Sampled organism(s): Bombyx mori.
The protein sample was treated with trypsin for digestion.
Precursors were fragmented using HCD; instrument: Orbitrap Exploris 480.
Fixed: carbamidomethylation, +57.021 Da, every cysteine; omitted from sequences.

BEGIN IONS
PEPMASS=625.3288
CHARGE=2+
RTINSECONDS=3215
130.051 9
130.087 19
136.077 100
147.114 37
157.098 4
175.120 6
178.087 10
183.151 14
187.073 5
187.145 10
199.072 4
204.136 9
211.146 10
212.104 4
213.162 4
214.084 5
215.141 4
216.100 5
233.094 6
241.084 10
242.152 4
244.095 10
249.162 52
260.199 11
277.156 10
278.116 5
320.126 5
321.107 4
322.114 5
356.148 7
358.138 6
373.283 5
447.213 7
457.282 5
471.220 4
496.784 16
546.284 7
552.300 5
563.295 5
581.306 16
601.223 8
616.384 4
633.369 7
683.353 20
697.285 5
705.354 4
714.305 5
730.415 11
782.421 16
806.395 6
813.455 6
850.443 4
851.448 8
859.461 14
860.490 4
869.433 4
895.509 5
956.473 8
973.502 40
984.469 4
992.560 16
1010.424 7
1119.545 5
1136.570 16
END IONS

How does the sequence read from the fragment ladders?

With m/z 625.3288 and charge 2+, the precursor has a neutral mass of 1248.643 Da.

Beginning at water plus a proton (19.018), read the y ions from the C-terminus:
y1 147.114: +128.096 = K
y2 260.199: +113.085 = L/I
y3 373.283: +113.084 = L/I
y 730.415: +357.132 = an unread stretch
y 859.461: +129.046 = E
y 973.502: +114.041 = N
y 1136.570: +163.068 = Y
Interval from the last y ion to the full peptide (MH+): 113.08 = L/I

That gives LYNE[357.132 Da]LLK; these steps do not settle the rest. Read L as L or I.

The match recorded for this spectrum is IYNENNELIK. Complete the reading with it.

357.132: NNE, 357.128 by calculation
The peptide's calculated mass is 1248.635 Da.

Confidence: 99%
What each peak is: y1-17 = 130.087 | Y immonium = 136.077 | y1 = 147.114 | internal-NE-28 = 216.100 | internal-NE = 244.095 | a2 = 249.162 | y2 = 260.199 | b2 = 277.156 | internal-YN = 278.116 | internal-NEN = 358.138 | y3 = 373.283 | internal-NNEL = 471.220 | y6 = 730.415 | y7 = 859.461 | y8-17 = 956.473 | y8 = 973.502 | y9-17 = 1119.545 | y9 = 1136.570